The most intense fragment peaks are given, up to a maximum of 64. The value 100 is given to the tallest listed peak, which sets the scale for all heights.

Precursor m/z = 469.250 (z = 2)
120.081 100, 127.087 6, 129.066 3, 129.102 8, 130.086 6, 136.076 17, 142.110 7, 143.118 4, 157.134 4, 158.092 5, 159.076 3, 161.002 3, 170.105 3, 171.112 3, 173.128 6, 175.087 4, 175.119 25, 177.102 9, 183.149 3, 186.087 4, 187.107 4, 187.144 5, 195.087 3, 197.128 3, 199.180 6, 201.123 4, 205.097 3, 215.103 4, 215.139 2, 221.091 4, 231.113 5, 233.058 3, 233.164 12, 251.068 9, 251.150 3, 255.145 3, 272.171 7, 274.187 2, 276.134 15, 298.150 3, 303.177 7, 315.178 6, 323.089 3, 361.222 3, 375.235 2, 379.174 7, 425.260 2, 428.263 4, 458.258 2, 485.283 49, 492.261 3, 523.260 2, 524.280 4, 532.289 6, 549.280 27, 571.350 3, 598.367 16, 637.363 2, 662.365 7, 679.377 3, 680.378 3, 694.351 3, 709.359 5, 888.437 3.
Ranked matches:
#1 AGFIGLGM[Oxidation]R (99%)
Modified residues: oxidation on M8
Calculated mass: 936.4851 Da
Intensity explained: 54%
Protein match: Alpha-N-acetylgalactosaminidase (nagA, A0A918UWQ1)
Species: Echinicola pacifica
Residues the ladder does not order: A1-G2, G7-M8
Matched peaks:
ion	m/z
imm F	120.081
b2	129.066
y1-NH3	158.092
y1	175.119
b3	276.134
y3-CH4SO	315.178
y3	379.174
y4-CH4SO	428.263
y5-CH4SO	485.283
y4	492.261
y5	549.280
y6-CH4SO	598.367
y6	662.365

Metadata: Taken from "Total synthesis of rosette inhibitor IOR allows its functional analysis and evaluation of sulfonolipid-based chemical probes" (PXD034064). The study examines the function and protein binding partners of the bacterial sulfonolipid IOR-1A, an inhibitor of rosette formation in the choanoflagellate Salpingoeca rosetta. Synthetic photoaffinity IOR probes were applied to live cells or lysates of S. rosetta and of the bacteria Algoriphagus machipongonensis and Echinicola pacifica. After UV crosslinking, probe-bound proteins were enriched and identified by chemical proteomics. For digestion, trypsin was used.